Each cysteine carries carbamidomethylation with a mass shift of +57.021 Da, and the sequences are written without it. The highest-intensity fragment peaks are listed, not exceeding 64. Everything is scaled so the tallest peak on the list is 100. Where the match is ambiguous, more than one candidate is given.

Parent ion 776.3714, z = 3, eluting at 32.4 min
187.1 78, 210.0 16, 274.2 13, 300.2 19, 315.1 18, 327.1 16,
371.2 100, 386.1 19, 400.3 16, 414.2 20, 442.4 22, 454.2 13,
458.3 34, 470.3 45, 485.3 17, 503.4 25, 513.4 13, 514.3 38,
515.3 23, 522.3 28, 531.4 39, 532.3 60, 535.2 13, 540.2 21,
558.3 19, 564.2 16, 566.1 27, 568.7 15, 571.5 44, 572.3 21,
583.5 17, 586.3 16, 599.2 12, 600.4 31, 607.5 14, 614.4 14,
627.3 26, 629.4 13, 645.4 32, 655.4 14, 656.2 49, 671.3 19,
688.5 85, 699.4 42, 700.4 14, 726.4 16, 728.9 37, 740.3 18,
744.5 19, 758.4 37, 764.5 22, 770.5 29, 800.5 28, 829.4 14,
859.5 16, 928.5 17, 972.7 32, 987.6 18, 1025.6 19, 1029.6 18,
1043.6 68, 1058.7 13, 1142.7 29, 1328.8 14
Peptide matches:
  VAEAVTGAASDAVADAGAAEAASPSPA (prob. 0.99)
Elemental formula: C96H155N27O40 | Theoretical neutral mass: 2326.0925 Da | Mass error: -0.0 ppm | Share of listed intensity explained: 44% | Cleavages seen: 15 of 26 | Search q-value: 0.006 | Neutral mass: 2326.092 Da | Specificity: one end was not made by the enzyme | Order not shown by the fragments: V1-E3, A4-V5, T6-A8, S10-A12, A19-E20, S23-P24, P26-A27
Peak identities:
187.1 78 "y2", 210.0 16 "?", 274.2 13 "y3", 300.2 19 "b3", 315.1 18 "?", 327.1 16 "?",
371.2 100 "y4 or b4", 386.1 19 "?", 400.3 16 "?", 414.2 20 "?", 442.4 22 "a5", 454.2 13 "?",
458.3 34 "y5", 470.3 45 "b5", 485.3 17 "?", 503.4 25 "?", 513.4 13 "?", 514.3 38 "?",
515.3 23 "?", 522.3 28 "?", 531.4 39 "?", 532.3 60 "?", 535.2 13 "?", 540.2 21 "?",
558.3 19 "?", 564.2 16 "?", 566.1 27 "?", 568.7 15 "?", 571.5 44 "b6 or b13++", 572.3 21 "?",
583.5 17 "?", 586.3 16 "?", 599.2 12 "?", 600.4 31 "y7", 607.5 14 "b14++", 614.4 14 "?",
627.3 26 "?", 629.4 13 "?", 645.4 32 "?", 655.4 14 "?", 656.2 49 "b15-H2O++", 671.3 19 "?",
688.5 85 "?", 699.4 42 "b8", 700.4 14 "?", 726.4 16 "?", 728.9 37 "b17++", 740.3 18 "?",
744.5 19 "?", 758.4 37 "?", 764.5 22 "b18++", 770.5 29 "b9", 800.5 28 "y9", 829.4 14 "?",
859.5 16 "?", 928.5 17 "y11", 972.7 32 "?", 987.6 18 "?", 1025.6 19 "b12-H2O", 1029.6 18 "?",
1043.6 68 "b12", 1058.7 13 "?", 1142.7 29 "b13", 1328.8 14 "b15"

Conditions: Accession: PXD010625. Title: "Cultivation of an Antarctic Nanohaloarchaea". The sample: run type: fraction series; organism: Candidatus Nanohaloarchaeum antarcticus with Halorubrum lacusprofundi (enrichment co-culture); material: cells (whole cell protein extract); extract: SDS-PAGE gel slice, in-gel trypsin digest; fraction: gel slice above 315 kDa. Protease used: trypsin. Measurements were performed with Orbitrap Fusion Lumos as the instrument. Fragment tolerance: 0.5 m/z.